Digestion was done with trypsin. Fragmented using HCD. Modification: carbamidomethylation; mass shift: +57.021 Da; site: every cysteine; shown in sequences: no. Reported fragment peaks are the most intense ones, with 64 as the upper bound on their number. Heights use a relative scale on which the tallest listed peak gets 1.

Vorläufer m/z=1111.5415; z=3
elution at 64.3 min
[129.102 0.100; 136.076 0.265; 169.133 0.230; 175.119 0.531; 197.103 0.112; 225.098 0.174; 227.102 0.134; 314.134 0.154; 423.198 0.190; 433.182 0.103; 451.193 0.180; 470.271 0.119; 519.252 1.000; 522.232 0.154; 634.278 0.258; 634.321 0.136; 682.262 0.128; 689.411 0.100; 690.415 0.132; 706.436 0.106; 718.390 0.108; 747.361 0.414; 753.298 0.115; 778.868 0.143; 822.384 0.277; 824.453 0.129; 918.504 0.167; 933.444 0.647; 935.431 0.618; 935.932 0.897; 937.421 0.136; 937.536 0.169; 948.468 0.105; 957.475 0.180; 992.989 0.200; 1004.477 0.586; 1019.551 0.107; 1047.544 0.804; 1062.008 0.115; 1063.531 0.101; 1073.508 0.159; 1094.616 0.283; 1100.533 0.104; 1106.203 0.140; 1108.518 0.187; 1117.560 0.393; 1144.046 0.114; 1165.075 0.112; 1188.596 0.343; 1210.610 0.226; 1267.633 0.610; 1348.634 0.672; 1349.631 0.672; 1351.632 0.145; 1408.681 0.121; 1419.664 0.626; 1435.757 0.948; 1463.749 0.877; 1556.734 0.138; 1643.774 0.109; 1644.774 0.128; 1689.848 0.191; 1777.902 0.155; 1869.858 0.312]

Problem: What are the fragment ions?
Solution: 175.12: y1+; 519.25: y4+; 634.28: y5+; 747.36: y6+; 933.44: y7+; 1004.48: y8+; 1117.56: y9+; 1188.60: y10+; 1348.63: y11+; 1419.66: y12+; 1556.73: y13+; 778.87: y13++; 1643.77: y14+; 822.38: y14++; 1869.86: y16+; 935.43: y16++; 1062.01: y19++; 470.27: b4+; 718.39: b6+; 918.50: b8+; 1047.54: b9+; 1210.61: b10+; 1267.63: b11+; 634.32: b11++; 1463.75: b13+; 1689.85: b15+; 957.48: b17++; 992.99: b18++; 1108.52: b20++; 1165.08: b21++; 1100.53: y9-NH3+; 1349.63: y24-H2O++; 948.47: b17-H2O++; 1019.55: a9+; 1435.76: a13+; 197.10: internal SH-CO; 225.10: internal SH; 227.10: internal PE; 314.13: internal PES; 451.19: internal PESH; 522.23: internal PESHA; 682.26: internal PESHAC; 136.08: immonium Y; 935.93: y16++ 13C; 1644.77: y14+ 13C

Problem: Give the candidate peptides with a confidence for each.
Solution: AREIFTSLEYGPVPESHACALAWLDTQDR, 99%

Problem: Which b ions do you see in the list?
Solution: b4, b6, b8, b9, b10, b11, b13, b15, b17, b18, b20 and b21.

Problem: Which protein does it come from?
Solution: Aldehyde dehydrogenase family 16 member A1 (ALDH16A1, Q8IZ83), residues 10 to 38.

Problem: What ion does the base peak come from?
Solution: The peak at m/z 519.252 is y4+: the last 4 residues (TQDR), charge 1+.